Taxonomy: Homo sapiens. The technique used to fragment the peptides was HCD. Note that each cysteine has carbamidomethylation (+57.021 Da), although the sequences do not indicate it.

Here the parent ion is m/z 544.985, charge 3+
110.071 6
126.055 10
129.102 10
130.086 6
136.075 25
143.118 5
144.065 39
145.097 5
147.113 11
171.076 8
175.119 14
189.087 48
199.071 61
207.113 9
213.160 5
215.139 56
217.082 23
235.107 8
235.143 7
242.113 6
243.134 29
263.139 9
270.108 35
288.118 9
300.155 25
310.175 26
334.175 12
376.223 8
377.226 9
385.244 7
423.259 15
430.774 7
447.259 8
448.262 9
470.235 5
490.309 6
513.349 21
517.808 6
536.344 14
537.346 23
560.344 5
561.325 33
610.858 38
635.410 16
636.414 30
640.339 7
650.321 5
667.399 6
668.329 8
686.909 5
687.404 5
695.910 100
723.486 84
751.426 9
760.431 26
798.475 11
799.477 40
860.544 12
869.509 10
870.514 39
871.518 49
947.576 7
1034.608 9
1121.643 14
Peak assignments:
| m/z | ion |
|---|---|
| 695.910 | y13^2 |
| 723.486 | y6 |
| 215.139 | a2 |
| 610.858 | y11^2 |
| 561.325 | y10^2 |
| 243.134 | b2 |
| 760.431 | y14^2 |
| 300.155 | b3 |
| 513.349 | y4 |
| 1121.643 | y10 |
| 175.119 | y1 |
| 860.544 | y7 |
| 1034.608 | y9 |
| 751.426 | y14-H2O^2 |
| 430.774 | y7^2 |
| 947.576 | y8 |
| 110.071 | Imm-H |
| 667.399 | y12^2 |
| 517.808 | y9^2 |
| 686.909 | y13-H2O^2 |
| 213.160 | internal LV |
Candidate peptides:
1. LEGLVSSSHPLPLKR | 99%
Mods: none
Cleavages seen: 11 of 14
From protein: Ubiquitin carboxyl-terminal hydrolase 38 (USP38, Q8NB14)
Position in protein: 5-19
Order not fixed by the main ion series: P10-L11, P12-K14